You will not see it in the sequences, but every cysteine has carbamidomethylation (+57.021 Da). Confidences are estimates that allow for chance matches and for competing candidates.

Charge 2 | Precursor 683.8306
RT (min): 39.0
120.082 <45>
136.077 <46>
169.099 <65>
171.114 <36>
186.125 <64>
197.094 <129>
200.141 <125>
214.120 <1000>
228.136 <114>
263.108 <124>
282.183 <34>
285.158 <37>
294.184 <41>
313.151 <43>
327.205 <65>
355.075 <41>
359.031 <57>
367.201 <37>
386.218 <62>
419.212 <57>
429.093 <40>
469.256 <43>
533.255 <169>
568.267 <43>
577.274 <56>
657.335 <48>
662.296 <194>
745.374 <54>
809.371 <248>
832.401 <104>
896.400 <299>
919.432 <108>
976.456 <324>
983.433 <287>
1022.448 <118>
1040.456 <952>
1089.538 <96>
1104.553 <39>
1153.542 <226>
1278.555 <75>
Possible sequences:
1. VNIGSSFENRPM(ox) (99%)
Modified residues: oxidation on M12
Chemical formula: C57H91N17O20S
Share of listed intensity explained: 90%
Labelled peaks:
mz,ion
120.08,imm F
171.11,int IG
186.13,a2
197.09,b2-NH3
200.14,int NI-CO
214.12,b2
228.14,int NI
263.11,y2
285.16,int NIG
327.21,b3
367.20,b4-NH3
419.21,y3
469.26,y4-CH4SO
533.26,y4
568.27,y10-H2O²⁺
577.27,y10²⁺
662.30,y5
745.37,y6-CH4SO
809.37,y6
832.40,y7-CH4SO
896.40,y7
919.43,y8-CH4SO
976.46,y9-CH4SO
983.43,y8
1022.45,y9-H2O
1040.46,y9
1089.54,y10-CH4SO
1104.55,b10
1153.54,y10

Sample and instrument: Species of origin: Homo sapiens. Spectra were acquired by HCD fragmentation.